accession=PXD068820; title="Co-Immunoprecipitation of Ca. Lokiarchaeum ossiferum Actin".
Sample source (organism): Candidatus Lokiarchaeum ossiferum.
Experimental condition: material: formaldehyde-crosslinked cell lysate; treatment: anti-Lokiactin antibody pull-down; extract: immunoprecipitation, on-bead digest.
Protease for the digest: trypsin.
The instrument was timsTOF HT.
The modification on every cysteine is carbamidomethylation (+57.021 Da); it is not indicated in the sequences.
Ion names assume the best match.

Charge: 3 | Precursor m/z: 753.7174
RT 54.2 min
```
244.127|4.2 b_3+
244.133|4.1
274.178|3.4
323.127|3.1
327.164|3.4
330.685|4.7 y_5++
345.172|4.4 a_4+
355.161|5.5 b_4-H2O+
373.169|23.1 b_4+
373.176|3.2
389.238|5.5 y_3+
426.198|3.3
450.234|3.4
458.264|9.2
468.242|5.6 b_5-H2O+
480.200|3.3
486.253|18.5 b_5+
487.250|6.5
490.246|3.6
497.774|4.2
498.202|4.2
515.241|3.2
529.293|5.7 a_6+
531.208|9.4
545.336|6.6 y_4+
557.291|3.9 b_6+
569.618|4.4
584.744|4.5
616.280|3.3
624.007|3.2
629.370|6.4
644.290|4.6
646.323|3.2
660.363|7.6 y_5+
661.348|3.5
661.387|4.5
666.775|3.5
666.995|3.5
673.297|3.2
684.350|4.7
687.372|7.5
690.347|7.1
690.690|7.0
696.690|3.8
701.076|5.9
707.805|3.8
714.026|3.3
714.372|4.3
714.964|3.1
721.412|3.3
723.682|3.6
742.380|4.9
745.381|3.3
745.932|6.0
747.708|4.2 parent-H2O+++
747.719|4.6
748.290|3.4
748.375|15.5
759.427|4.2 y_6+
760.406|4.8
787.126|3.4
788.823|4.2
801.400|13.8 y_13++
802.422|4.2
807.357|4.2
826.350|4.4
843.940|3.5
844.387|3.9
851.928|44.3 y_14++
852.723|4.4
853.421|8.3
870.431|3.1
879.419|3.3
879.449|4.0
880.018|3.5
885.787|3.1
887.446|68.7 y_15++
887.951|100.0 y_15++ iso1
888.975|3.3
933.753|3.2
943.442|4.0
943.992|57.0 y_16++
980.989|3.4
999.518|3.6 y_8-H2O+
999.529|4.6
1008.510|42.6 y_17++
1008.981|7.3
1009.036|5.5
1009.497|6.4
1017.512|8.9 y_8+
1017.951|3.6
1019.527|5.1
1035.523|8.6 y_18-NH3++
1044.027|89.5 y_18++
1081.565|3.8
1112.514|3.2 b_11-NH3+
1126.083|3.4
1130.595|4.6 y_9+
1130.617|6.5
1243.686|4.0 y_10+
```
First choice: TAAELATNDEILEEVDRLEK, confident
PTMs: none; Monoisotopic mass: 2258.1278 Da; Mass error: +1.1 ppm; Share of listed intensity explained: 62%; Organism: Candidatus Lokiarchaeum